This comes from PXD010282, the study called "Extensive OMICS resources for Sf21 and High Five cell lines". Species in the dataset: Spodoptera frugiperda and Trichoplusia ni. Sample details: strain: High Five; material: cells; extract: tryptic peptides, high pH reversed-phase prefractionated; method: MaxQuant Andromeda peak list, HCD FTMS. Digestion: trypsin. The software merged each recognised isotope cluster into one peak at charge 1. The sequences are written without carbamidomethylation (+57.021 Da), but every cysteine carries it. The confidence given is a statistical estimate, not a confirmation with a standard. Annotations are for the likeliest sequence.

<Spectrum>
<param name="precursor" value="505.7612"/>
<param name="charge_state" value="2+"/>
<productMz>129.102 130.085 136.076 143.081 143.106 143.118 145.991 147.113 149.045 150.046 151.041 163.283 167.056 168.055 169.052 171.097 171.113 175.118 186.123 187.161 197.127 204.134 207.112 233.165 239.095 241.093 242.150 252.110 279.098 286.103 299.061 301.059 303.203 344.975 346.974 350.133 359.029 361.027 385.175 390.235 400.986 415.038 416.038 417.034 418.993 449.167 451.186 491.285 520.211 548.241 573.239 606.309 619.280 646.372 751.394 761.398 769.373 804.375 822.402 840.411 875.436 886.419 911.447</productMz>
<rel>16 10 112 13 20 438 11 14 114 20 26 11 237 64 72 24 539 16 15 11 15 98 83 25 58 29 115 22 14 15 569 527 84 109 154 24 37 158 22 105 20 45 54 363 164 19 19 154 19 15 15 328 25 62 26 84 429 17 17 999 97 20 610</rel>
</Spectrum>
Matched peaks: 147.113 -> y1; 204.134 -> y2; 303.203 -> y3; 390.235 -> y4; 491.285 -> y5; 606.309 -> y6; 769.373 -> y7; 840.411 -> y8; 911.447 -> y9; 171.113 -> b2; 242.150 -> b3; 129.102 -> y1-H2O; 130.085 -> y1-NH3; 186.123 -> y2-H2O; 822.402 -> y8-H2O; 143.118 -> a2; 143.081 -> AA internal; 279.098 -> YD internal; 350.133 -> AYD internal; 451.186 -> AYDT internal; 136.076 -> immonium Y
Interpretation: VAAYDTSVGK
Estimated confidence: firm
Molecular formula: C44H71N11O16
Theoretical neutral mass: 1009.5080 Da
Error: -0.2 ppm
Bonds covered: 9 of 9
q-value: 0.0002
Precursor neutral mass: 1009.508 Da
Order not shown by the fragments: none